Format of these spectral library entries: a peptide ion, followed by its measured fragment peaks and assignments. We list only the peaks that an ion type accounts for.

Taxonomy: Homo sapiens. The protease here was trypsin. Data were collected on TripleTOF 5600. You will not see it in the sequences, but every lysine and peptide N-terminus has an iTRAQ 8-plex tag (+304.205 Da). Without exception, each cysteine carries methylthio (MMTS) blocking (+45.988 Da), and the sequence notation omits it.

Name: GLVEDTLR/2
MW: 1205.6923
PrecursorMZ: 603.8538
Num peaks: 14
175.120 13 y1+
305.211 3 cleaved tag
362.232 12 b1+
389.250 16 y3+
447.319 4 a2+
475.321 8 b2+
504.279 5 y4+
574.381 4 b3+
703.428 2 b4+
732.403 4 y6+
818.453 7 b5+
845.486 3 y7+
901.476 2 b6-H2O+
1206.704 100 precursor+
Match probability: 0.99